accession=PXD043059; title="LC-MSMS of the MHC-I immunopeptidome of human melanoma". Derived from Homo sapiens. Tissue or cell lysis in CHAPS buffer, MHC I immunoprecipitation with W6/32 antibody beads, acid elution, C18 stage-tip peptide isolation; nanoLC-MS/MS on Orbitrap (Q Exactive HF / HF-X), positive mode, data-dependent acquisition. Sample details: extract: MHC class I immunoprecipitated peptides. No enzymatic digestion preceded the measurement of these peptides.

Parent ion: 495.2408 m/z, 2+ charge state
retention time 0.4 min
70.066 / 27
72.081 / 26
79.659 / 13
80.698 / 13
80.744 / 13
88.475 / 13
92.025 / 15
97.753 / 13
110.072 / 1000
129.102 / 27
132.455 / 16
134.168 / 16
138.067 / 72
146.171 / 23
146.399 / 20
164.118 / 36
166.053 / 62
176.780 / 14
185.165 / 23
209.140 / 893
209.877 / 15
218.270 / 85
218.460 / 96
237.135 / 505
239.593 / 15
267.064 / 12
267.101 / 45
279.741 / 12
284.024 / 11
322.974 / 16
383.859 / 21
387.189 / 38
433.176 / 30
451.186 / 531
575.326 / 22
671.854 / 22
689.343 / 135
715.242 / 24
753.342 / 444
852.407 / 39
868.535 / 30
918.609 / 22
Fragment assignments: 166.053: y1 | 267.101: y2 | 451.186: y4 | 753.342: y7 | 852.407: y8 | 237.135: b2 | 387.189: y4-CH4SO | 433.176: y4-H2O | 689.343: y7-CH4SO | 209.140: a2 | 70.066: Imm-P | 72.081: Imm-V | 110.072: Imm-H
Best match: HVSSKPSTM[Oxidation] (strong, 95%)
Mods: oxidation on M9
Precursor mass error: +2.3 ppm
Explained intensity: 84%
Cleavages seen: 5 of 8
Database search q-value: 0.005
Source protein: Fatty acid CoA ligase Acsl3 (ACSL3, O95573)
Taxon: Homo sapiens
Order not fixed by the main ion series: S3-K5, P6-S7